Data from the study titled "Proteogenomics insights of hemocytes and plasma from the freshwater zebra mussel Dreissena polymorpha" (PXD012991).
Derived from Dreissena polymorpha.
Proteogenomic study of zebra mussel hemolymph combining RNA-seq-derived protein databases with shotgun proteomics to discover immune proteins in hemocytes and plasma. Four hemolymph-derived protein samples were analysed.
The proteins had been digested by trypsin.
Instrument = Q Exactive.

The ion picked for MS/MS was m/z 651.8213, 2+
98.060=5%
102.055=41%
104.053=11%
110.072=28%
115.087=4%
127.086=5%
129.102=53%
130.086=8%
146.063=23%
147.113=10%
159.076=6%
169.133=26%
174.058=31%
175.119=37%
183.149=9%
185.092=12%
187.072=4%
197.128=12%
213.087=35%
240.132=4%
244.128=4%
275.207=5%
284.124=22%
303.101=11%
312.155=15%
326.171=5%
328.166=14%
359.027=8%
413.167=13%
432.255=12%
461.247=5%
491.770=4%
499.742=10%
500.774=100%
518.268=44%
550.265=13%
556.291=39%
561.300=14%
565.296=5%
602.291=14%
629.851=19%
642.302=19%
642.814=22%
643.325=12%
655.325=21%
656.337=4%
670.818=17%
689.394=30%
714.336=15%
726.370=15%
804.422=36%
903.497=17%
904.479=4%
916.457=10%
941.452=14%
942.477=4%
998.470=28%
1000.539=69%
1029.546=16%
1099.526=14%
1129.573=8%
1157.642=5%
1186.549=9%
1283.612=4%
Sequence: [Acetyl]-MEPVDKEKER - firm
PTMs: acetylation on the N-terminus | Theoretical neutral mass: 1301.6286 Da | Mass error: -0.4 ppm | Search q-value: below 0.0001 | Precursor neutral mass: 1301.628 Da
Peak annotations: E immonium = 102.055, M immonium = 104.053, a1 = 146.063, int(PV-CO) = 169.133, b1 = 174.058, y1 = 175.119, int(PV) = 197.128, int(DK) = 244.128, b2 = 303.101, int(PVD) = 312.155, int(EPV) = 326.171, y3 = 432.255, y8-H2O²⁺ = 491.770, y8²⁺ = 500.774, y9-H2O²⁺ = 556.291, y4 = 561.300, y9²⁺ = 565.296, p-H2O²⁺ = 642.814, y5 = 689.394, y6 = 804.422, y7 = 903.497, y8 = 1000.539